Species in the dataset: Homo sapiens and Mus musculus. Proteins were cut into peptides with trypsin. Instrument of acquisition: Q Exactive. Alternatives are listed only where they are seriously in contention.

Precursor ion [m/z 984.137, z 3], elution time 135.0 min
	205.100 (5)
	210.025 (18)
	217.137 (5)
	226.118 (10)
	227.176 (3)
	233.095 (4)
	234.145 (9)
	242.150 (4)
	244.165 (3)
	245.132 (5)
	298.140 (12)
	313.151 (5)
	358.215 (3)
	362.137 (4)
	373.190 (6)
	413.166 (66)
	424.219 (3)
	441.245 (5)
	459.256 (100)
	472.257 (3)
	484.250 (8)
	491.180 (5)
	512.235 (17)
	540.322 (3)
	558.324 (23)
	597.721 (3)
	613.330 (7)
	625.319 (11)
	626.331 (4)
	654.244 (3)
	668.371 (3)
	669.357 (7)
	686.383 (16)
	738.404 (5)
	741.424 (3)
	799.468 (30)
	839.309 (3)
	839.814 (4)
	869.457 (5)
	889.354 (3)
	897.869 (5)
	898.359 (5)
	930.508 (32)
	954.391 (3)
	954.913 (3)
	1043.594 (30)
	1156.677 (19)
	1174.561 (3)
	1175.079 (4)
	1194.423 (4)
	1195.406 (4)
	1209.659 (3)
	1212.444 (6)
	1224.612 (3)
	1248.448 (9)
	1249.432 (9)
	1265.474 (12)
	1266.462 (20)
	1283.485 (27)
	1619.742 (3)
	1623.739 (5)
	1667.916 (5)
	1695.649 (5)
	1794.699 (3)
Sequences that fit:
  TMEEYNNDNTAPAEDVIIMIQVPQSK - 0.99
Intensity explained: 80%
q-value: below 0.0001
Neutral mass: 2949.389 Da
Fragment assignments:
a2+: 205.100
internal IM-CO: 217.137
internal PQ: 226.118
internal II: 227.176
b2+: 233.095
y2+: 234.145
internal IQ: 242.150
internal IM: 245.132
internal PAE: 298.140
internal PQS: 313.151
internal IIM: 358.215
b3+: 362.137
internal MIQ: 373.190
internal PAED: 413.166
y4-H2O+: 441.245
y4+: 459.256
internal MIQV: 472.257
b4+: 491.180
internal PAEDV: 512.235
y5+: 558.324
internal PAEDVI: 625.319
b5+: 654.244
y6-H2O+: 668.371
y6-NH3+: 669.357
y6+: 686.383
y7+: 799.468
y8+: 930.508
y9+: 1043.594
y10+: 1156.677
b10+: 1212.444
b11-H2O+: 1265.474
b11-NH3+: 1266.462
b11+: 1283.485
y15+: 1667.916
b15+: 1695.649
b16+: 1794.699